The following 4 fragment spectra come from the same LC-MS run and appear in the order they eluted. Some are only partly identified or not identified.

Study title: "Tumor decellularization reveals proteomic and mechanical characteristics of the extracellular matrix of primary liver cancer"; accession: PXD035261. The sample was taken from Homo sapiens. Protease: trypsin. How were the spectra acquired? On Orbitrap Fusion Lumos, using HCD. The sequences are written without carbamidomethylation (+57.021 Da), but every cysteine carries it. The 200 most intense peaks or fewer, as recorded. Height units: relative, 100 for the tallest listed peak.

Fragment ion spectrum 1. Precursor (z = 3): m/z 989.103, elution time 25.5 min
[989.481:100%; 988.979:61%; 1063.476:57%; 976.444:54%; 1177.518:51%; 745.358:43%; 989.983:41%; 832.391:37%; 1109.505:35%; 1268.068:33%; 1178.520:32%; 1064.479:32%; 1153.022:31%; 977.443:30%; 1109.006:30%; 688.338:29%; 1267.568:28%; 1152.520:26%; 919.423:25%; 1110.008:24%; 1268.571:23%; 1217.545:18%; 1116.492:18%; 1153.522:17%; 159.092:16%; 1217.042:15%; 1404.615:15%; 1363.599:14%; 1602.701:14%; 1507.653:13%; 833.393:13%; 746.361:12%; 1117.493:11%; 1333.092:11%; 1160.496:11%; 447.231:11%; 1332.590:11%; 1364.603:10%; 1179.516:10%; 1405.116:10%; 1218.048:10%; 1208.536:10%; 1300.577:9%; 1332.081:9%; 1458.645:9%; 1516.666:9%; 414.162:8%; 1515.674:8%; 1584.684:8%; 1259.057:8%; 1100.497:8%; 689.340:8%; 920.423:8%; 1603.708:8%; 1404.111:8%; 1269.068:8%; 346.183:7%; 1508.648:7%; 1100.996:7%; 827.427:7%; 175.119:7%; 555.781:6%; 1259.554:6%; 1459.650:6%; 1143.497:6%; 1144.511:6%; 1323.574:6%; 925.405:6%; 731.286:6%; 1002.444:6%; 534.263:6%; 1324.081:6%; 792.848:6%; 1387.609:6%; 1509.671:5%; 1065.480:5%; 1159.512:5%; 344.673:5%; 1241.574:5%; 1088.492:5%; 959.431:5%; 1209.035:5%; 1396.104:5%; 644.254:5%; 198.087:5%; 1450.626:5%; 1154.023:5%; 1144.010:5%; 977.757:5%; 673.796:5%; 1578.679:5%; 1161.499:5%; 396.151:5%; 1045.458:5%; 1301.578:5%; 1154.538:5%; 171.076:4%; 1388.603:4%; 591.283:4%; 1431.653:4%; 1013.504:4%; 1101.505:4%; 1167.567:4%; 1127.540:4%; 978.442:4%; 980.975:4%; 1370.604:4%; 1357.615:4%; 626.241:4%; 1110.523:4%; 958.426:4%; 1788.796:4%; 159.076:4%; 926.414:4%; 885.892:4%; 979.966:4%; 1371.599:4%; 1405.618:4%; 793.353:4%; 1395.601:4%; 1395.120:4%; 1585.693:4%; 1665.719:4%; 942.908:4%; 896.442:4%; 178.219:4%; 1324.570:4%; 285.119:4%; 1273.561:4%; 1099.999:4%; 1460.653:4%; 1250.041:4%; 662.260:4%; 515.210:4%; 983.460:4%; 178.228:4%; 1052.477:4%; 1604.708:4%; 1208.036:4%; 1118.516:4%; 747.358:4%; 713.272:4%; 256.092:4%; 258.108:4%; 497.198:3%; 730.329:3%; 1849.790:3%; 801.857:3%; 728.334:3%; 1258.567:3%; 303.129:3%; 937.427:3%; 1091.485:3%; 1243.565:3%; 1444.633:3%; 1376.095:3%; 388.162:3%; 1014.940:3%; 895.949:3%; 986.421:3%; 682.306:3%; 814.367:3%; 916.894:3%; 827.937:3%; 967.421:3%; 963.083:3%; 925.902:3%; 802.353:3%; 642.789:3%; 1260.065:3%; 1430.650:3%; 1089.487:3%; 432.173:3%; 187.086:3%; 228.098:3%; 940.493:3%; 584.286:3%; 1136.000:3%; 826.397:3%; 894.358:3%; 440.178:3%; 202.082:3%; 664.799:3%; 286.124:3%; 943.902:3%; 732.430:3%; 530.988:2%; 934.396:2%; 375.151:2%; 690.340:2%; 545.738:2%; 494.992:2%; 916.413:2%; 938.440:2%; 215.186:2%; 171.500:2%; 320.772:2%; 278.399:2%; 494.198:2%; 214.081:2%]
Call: GTGSETESPRNPSSAGSWNSGSSGPGSTGNR 99%
Annotated peaks: 175.119 = y1; 346.183 = y3; 447.231 = y4; 534.263 = y5; 591.283 = y6; 688.338 = y7; 344.673 = y7(2+); 745.358 = y8; 832.391 = y9; 919.423 = y10; 976.444 = y11; 1063.476 = y12; 1177.518 = y13; 1363.599 = y14; 682.306 = y14(2+); 1450.626 = y15; 1507.653 = y16; 1578.679 = y17; 1665.719 = y18; 1849.790 = y20; 925.405 = y20(2+); 1109.006 = y23(2+); 1152.520 = y24(2+); 1217.042 = y25(2+); 1267.568 = y26(2+); 1332.081 = y27(2+); 1404.111 = y29(2+); 159.076 = b2; 303.129 = b4; 432.173 = b5; 662.260 = b7; 1002.444 = b10; 1116.492 = b11; 1300.577 = b13; 1387.609 = b14; 1458.645 = b15; 1515.674 = b16; 1602.701 = b17; 801.857 = b17(2+); 728.334 = y8-17; 958.426 = y11-18; 1045.458 = y12-18; 1159.512 = y13-18; 1160.496 = y13-17; 673.796 = y14-17(2+); 916.894 = y20-17(2+); 1099.999 = y23-18(2+); 1100.497 = y23-17(2+); 1208.036 = y25-18(2+); 1208.536 = y25-17(2+); 1258.567 = y26-18(2+); 1259.057 = y26-17(2+); 1323.574 = y27-17(2+); 1395.120 = y29-18(2+); 1395.601 = y29-17(2+); 198.087 = b3-18; 285.119 = b4-18; 414.162 = b5-18; 515.210 = b6-18; 644.254 = b7-18; 731.286 = b8-18; 1584.684 = b17-18; 792.848 = b17-18(2+); 885.892 = b18-18(2+); 942.908 = b19-18(2+); 986.421 = b20-18(2+); 1014.940 = b21-18(2+); 1088.492 = a11; 1430.650 = a15; 202.082 = int(NS); 375.151 = int(TGSE); 388.162 = int(SWN); 159.092 = imm(W); 689.340 = y7+i; 690.340 = y7+2i; 746.361 = y8+i; 747.358 = y8+2i; 793.353 = b17-18(2+)+i; 802.353 = b17(2+)+i; 833.393 = y9+i; 920.423 = y10+i; 925.902 = y20(2+)+i; 959.431 = y11-18+i; 977.443 = y11+i; 978.442 = y11+2i; 1064.479 = y12+i; 1065.480 = y12+2i; 1089.487 = a11+i; 1100.996 = y23-17(2+)+i; 1101.505 = y23-17(2+)+2i; 1109.505 = y23(2+)+i; 1110.008 = y23(2+)+2i; 1117.493 = b11+i; 1153.022 = y24(2+)+i; 1153.522 = y24(2+)+2i; 1154.023 = y24(2+)+3i; 1161.499 = y13-17+i; 1178.520 = y13+i; 1179.516 = y13+2i; 1209.035 = y25-17(2+)+i; 1217.545 = y25(2+)+i; 1218.048 = y25(2+)+2i; 1259.554 = y26-17(2+)+i; 1260.065 = y26-17(2+)+2i; 1268.068 = y26(2+)+i; 1268.571 = y26(2+)+2i; 1269.068 = y26(2+)+3i; 1301.578 = b13+i; 1324.081 = y27-17(2+)+i; 1332.590 = y27(2+)+i; 1333.092 = y27(2+)+2i; 1364.603 = y14+i; 1388.603 = b14+i; 1396.104 = y29-17(2+)+i; 1404.615 = y29(2+)+i; 1405.116 = y29(2+)+2i; 1405.618 = y29(2+)+3i; 1431.653 = a15+i; 1459.650 = b15+i; 1460.653 = b15+2i; 1508.648 = y16+i; 1516.666 = b16+i; 1585.693 = b17-18+i; 1603.708 = b17+i; 1604.708 = b17+2i

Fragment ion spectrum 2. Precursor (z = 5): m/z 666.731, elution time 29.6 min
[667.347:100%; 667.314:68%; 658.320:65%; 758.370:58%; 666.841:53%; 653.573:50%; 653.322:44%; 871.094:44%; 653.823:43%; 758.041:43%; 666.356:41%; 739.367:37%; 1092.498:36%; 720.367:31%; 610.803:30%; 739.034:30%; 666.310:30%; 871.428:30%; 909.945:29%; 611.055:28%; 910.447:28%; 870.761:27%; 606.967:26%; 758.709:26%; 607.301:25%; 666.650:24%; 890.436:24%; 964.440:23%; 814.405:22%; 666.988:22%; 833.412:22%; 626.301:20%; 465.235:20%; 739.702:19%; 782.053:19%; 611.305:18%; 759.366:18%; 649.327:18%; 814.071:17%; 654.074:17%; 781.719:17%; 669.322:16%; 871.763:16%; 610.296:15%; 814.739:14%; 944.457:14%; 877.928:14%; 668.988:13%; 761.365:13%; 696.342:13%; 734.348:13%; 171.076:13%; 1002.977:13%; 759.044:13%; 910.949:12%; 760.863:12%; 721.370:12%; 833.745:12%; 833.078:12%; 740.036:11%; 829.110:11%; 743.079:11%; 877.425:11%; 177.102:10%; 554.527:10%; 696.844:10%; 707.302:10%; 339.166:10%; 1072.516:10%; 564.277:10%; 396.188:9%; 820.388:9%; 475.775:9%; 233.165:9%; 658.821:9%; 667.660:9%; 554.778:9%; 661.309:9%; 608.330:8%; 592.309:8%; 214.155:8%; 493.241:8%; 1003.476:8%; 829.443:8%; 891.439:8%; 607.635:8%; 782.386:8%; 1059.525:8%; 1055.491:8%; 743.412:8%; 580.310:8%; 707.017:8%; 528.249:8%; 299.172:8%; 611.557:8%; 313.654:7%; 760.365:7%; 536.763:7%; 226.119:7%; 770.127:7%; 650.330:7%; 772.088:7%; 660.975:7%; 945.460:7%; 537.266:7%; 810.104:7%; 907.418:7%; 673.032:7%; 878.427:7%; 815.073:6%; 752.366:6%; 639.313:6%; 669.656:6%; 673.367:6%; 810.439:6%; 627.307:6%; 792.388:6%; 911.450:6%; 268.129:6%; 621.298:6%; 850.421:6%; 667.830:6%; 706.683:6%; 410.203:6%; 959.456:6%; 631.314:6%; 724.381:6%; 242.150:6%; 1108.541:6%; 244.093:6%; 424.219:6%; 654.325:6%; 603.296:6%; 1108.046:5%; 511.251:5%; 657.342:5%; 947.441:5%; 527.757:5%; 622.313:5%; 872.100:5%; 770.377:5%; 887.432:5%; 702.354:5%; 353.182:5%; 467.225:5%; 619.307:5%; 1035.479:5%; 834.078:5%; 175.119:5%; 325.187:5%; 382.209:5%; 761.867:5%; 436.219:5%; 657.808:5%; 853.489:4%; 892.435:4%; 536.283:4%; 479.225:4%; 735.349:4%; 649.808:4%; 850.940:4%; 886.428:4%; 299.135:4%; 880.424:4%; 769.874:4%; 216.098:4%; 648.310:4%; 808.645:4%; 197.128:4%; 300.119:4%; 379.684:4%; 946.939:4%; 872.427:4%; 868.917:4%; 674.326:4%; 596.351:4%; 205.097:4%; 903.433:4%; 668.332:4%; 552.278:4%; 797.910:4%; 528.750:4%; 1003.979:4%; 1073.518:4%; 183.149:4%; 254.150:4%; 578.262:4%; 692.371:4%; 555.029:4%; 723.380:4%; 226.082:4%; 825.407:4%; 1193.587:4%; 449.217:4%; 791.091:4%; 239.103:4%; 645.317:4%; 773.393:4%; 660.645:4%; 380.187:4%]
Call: VGPP[Oxidation]GPAGAP[Oxidation]GPAGPLGEP[Oxidation]GKEGPP[Oxidation]GLRGDP[Oxidation]GSHGR 35%
Annotated peaks: 175.119 = y1; 626.301 = y6; 313.654 = y6(2+); 619.307 = y12(2+); 696.342 = y14(2+); 760.863 = y15(2+); 909.945 = y18(2+); 606.967 = y18(3+); 1002.977 = y20(2+); 668.988 = y20(3+); 1059.525 = y21(2+); 706.683 = y21(3+); 1108.046 = y22(2+); 739.034 = y22(3+); 758.041 = y23(3+); 781.719 = y24(3+); 814.071 = y25(3+); 833.078 = y26(3+); 870.761 = y27(3+); 254.150 = b3; 424.219 = b5; 592.309 = b7; 649.327 = b8; 720.367 = b9; 833.412 = b10; 890.436 = b11; 610.296 = y12-18(2+); 631.314 = b8-18; 702.354 = b9-18; 692.371 = a9; 226.119 = int(GPA); 268.129 = int(GPP[Oxidation]); 299.135 = int(GAP[Oxidation]G); 299.172 = int(P[Oxidation]GK); 300.119 = int(GEP[Oxidation]); 325.187 = int(GPLG); 339.166 = int(P[Oxidation]GPA); 396.188 = int(P[Oxidation]GPAG); 410.203 = int(PAGAP[Oxidation]); 436.219 = int(PP[Oxidation]GPA); 467.225 = int(P[Oxidation]GPAGA); 493.241 = int(PP[Oxidation]GPAG); 607.301 = y18(3+)+i; 607.635 = y18(3+)+2i; 627.307 = y6+i; 650.330 = b8+i; 669.322 = y20(3+)+i; 669.656 = y20(3+)+2i; 696.844 = y14(2+)+i; 707.017 = y21(3+)+i; 721.370 = b9+i; 739.367 = y22(3+)+i; 739.702 = y22(3+)+2i; 740.036 = y22(3+)+3i; 758.370 = y23(3+)+i; 758.709 = y23(3+)+2i; 759.044 = y23(3+)+3i; 761.365 = y15(2+)+i; 761.867 = y15(2+)+2i; 782.053 = y24(3+)+i; 782.386 = y24(3+)+2i; 814.405 = y25(3+)+i; 814.739 = y25(3+)+2i; 815.073 = y25(3+)+3i; 871.094 = y27(3+)+i; 871.428 = y27(3+)+2i; 871.763 = y27(3+)+3i; 891.439 = b11+i; 892.435 = b11+2i; 910.447 = y18(2+)+i; 910.949 = y18(2+)+2i; 911.450 = y18(2+)+3i; 1003.476 = y20(2+)+i; 1003.979 = y20(2+)+2i; 1108.541 = y22(2+)+i

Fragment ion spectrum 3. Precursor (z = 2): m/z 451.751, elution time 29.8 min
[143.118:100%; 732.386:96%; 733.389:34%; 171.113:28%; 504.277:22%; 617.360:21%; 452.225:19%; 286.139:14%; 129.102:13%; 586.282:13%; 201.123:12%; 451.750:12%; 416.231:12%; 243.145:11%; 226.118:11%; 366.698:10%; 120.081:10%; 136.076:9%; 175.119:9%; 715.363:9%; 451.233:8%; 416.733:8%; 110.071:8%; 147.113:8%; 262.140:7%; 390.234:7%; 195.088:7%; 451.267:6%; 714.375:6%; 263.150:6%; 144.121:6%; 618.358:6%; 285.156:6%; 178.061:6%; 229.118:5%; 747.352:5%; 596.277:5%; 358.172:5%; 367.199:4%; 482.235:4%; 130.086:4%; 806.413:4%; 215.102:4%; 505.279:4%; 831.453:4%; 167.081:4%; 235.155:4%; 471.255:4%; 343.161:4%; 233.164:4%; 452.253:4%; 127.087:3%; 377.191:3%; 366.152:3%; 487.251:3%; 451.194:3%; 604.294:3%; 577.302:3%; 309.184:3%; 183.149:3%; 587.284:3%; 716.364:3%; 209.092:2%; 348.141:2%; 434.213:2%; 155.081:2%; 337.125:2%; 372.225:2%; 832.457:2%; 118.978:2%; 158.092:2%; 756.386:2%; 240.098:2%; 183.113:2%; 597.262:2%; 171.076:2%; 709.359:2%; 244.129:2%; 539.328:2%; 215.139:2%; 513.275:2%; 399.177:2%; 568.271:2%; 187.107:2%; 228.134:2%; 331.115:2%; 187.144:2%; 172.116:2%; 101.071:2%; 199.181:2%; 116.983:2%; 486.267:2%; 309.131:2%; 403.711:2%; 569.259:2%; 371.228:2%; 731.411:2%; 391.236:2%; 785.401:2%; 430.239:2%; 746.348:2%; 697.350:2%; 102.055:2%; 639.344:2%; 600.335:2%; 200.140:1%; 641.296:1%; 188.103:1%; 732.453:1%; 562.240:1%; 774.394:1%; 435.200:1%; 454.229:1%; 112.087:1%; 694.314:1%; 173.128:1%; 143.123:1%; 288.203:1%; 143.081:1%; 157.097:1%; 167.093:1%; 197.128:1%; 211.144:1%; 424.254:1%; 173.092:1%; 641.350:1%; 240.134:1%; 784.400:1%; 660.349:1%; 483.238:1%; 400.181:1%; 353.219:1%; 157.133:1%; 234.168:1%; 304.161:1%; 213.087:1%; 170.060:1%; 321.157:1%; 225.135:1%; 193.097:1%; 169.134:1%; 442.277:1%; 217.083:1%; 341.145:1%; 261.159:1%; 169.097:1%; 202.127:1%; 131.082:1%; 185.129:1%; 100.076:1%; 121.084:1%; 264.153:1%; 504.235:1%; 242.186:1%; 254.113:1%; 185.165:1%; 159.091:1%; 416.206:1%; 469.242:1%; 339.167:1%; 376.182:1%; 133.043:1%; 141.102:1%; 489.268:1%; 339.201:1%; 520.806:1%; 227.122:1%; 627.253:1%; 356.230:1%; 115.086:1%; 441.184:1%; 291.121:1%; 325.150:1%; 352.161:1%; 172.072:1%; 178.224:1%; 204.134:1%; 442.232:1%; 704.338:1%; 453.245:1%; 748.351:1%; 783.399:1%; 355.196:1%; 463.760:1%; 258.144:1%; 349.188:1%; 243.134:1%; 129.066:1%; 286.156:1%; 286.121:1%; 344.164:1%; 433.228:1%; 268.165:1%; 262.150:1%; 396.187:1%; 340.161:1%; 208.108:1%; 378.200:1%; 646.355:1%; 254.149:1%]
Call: AVDINKDK 99%
Annotated peaks: 147.113 = y1; 262.140 = y2; 390.234 = y3; 504.277 = y4; 617.360 = y5; 309.184 = y5(2+); 732.386 = y6; 366.698 = y6(2+); 831.453 = y7; 416.231 = y7(2+); 171.113 = b2; 286.139 = b3; 756.386 = b7; 129.102 = y1-18; 130.086 = y1-17; 244.129 = y2-18; 372.225 = y3-18; 486.267 = y4-18; 487.251 = y4-17; 600.335 = y5-17; 714.375 = y6-18; 715.363 = y6-17; 143.118 = a2; 258.144 = a3; 451.750 = precursor(2+); 187.107 = int(VD-28); 200.140 = int(IN-28); 201.123 = int(DI-28); 215.102 = int(VD); 228.134 = int(IN); 229.118 = int(DI); 243.145 = int(NK); 343.161 = int(DIN); 356.230 = int(INK); 358.172 = int(NKD); 442.232 = int(VDIN); 471.255 = int(DINK); 144.121 = a2+i; 172.116 = b2+i; 202.127 = int(DI-28)+i; 344.164 = int(DIN)+i; 367.199 = y6(2+)+i; 391.236 = y3+i; 416.733 = y7(2+)+i; 452.253 = precursor(2+)+i; 505.279 = y4+i; 618.358 = y5+i; 716.364 = y6-17+i; 733.389 = y6+i; 832.457 = y7+i

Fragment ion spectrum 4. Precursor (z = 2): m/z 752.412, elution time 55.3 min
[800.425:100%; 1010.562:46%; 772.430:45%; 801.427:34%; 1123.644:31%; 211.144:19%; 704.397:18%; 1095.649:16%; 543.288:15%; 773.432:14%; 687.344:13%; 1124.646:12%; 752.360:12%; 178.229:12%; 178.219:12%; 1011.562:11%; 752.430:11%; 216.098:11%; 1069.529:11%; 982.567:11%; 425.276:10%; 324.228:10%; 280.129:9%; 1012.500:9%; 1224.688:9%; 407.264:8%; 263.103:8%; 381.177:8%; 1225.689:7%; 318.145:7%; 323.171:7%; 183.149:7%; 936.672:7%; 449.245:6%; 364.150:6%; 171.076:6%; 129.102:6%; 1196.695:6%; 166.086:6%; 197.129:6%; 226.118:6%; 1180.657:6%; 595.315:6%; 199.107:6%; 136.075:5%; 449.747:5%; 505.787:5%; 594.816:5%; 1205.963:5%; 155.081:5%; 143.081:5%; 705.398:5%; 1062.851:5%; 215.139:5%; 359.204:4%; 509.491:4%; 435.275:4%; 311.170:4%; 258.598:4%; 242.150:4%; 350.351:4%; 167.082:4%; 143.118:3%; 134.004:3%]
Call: RTAVDSGIPLLTNF 99%
Annotated peaks: 166.086 = y1; 280.129 = y2; 381.177 = y3; 704.397 = y6; 543.288 = b5; 687.344 = b7; 800.425 = b8; 449.245 = b9(2+); 1010.562 = b10; 505.787 = b10(2+); 1123.644 = b11; 1224.688 = b12; 263.103 = y2-17; 364.150 = y3-17; 772.430 = a8; 982.567 = a10; 1095.649 = a11; 1196.695 = a12; 183.149 = int(IP-28); 197.129 = int(LT-18); 211.144 = int(IP); 215.139 = int(LT); 216.098 = int(TN); 324.228 = int(IPL); 425.276 = int(PLLT); 449.747 = b9(2+)+i; 705.398 = y6+i; 773.432 = a8+i; 801.427 = b8+i; 1011.562 = b10+i; 1124.646 = b11+i; 1225.689 = b12+i